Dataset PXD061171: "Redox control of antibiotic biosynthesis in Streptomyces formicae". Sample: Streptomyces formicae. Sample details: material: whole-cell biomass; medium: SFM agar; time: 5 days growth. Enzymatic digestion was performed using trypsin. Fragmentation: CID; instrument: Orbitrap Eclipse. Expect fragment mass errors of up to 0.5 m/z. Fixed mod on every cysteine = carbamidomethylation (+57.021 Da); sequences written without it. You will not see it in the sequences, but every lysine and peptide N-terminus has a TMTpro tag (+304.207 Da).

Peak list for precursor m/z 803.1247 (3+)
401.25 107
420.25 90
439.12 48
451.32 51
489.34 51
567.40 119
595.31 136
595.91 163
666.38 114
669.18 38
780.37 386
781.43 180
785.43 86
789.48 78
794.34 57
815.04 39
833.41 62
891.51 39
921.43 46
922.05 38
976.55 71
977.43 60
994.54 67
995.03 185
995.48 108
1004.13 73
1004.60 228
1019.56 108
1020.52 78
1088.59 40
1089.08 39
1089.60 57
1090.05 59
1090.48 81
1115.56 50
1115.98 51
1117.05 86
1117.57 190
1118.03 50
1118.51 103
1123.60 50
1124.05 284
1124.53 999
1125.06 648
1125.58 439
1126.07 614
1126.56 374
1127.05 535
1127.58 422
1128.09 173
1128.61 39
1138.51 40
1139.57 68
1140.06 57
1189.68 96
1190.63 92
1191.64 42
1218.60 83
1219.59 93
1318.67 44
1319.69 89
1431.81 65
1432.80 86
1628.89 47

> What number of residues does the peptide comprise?
A total of 15 residues.

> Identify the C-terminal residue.
R = arginine.

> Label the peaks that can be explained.
401.25 -> y3, 420.25 -> b1, 567.40 -> b2, 595.31 -> y7(2+), 666.38 -> b3, 780.37 -> b4, 781.43 -> b4 isotope, 833.41 -> y4, 976.55 -> b6, 994.54 -> y14(2+), 995.48 -> b12-H2O(2+) or b12-NH3(2+), 1004.13 -> b12(2+), 1019.56 -> y5, 1020.52 -> y5 isotope, 1089.60 -> b7, 1115.56 -> y6-NH3, 1117.57 -> b14(2+), 1189.68 -> y7, 1218.60 -> b8, 1318.67 -> y8, 1431.81 -> y9

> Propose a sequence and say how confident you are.
* DFVNPVIEGLWKPER 0.99

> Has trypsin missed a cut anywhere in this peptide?
None present.

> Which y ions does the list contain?
y3, y4, y5, y7, y8, y9 and y14.